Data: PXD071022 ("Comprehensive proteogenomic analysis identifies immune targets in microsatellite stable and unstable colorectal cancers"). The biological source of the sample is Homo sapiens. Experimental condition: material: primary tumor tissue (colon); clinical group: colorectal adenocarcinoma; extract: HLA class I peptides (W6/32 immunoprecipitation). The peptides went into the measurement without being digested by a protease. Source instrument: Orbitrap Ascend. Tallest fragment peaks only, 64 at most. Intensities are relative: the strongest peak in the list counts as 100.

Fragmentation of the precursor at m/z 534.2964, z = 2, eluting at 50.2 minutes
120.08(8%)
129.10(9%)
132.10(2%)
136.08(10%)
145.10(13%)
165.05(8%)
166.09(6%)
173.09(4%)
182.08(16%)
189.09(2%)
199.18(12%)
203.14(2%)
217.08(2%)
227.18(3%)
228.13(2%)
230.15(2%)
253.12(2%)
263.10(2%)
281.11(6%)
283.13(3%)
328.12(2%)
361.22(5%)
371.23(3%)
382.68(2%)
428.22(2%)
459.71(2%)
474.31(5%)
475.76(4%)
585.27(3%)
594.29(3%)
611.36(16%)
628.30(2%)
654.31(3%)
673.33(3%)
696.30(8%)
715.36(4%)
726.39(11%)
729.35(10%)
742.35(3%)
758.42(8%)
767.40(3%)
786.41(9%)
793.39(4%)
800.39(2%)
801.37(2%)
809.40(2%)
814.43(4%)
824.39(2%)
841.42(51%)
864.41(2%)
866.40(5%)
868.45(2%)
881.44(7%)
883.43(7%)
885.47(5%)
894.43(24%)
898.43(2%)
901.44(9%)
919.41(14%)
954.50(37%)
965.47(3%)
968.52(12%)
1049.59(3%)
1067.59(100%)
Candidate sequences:
  ILDDHLSRV (99%)
Modified residues: none; Elemental formula: C46H78N14O15; Calculated mass: 1066.5771 Da; Error: +1.1 ppm; Cleavages seen: 7 of 8
Fragment assignments: a2 = 199.18, b2 = 227.18, y3 = 361.22, y4 = 474.31, b8^2 = 475.76, b5 = 594.29, y5 = 611.36, y6 = 726.39, y7-NH3 = 824.39, y7 = 841.42, y8 = 954.50, p = 1067.59
Probably co-isolated: TATERNIDF, charge 2, m/z 533.76; its peaks: y1 = 166.09, b2 = 173.09, y2 = 281.11, b6 = 673.33, b7 = 786.41, y6 = 793.39, y7 = 894.43, b8 = 901.44, y8 = 965.47